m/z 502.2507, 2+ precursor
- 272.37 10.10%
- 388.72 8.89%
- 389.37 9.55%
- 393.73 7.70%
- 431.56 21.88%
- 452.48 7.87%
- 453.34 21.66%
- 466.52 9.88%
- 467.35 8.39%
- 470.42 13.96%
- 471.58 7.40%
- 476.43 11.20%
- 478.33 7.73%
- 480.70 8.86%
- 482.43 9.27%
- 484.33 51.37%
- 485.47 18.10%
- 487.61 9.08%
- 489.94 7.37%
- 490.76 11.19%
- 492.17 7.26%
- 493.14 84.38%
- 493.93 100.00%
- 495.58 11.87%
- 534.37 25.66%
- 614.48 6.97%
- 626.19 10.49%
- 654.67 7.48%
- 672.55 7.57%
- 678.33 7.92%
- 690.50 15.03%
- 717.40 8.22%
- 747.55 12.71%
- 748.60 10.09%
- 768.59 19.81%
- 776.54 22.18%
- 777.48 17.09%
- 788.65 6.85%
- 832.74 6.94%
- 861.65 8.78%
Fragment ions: precursor-H2O^2 493.14 | y(4) 534.37 | y(8)^2 431.56 | b(6)-NH3 453.34 | y(6) 690.50 | b(6) 470.42 | y(7) 747.55 | y(2) 272.37 | y(8) 861.65 | b(6)-H2O 452.48 | y(6)-H2O 672.55
Hits:
1) AANGGVDFPR (99%)
PTMs: none | Elemental formula: C43H66N14O14 | Monoisotopic mass: 1002.4883 Da | Mass error: -1.4 ppm | Bonds covered: 5 of 9 | Measured neutral mass: 1002.487 Da

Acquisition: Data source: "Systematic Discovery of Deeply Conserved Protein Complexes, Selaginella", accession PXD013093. The sample analysed here came from Selaginella moellendorffii. Sample details: run type: fraction series; material: green tissue; extract: native protein extract, size exclusion chromatography; fraction: SEC fraction 06. Proteolysis: trypsin. MS used: Orbitrap Fusion Lumos. Fragments were measured at unit resolution, so match them within 0.5 m/z.